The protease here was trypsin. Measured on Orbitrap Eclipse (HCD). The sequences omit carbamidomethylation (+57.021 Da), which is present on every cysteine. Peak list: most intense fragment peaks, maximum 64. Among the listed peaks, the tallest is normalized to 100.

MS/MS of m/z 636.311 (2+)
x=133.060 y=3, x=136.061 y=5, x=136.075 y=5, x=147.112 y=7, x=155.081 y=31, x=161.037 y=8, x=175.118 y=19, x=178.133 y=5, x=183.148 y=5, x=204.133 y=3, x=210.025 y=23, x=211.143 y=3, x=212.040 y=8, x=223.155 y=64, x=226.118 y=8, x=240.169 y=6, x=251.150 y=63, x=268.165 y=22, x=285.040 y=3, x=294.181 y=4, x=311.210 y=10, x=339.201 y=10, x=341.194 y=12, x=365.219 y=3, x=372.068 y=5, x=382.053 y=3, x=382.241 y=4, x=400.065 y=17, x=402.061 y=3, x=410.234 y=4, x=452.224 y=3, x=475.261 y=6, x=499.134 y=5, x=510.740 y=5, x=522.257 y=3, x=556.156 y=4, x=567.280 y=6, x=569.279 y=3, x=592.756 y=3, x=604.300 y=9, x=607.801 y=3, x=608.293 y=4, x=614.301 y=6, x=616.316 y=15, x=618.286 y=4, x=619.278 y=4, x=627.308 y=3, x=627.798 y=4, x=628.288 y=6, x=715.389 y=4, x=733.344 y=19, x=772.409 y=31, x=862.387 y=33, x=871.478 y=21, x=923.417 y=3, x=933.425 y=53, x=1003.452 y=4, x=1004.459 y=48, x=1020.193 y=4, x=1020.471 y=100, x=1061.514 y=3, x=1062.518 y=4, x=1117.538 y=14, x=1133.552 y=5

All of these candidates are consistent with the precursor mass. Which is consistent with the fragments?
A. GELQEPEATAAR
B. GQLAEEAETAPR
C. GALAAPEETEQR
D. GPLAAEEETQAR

D - GPLAAEEETQAR. b and y ions with a match: 2 for A, 3 for B, 2 for C and 13 for D.

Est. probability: 0.99
Fragment annotation:
155.081 b2
175.118 y1
240.169 a3
268.165 b3
339.201 b4
382.241 a5
410.234 b5
475.261 y4
604.300 y5
607.801 y11(2+)
627.308 parent-H2O(2+)
627.798 parent-NH3(2+)
733.344 y6
862.387 y7
933.425 y8
1004.459 y9
1117.538 y10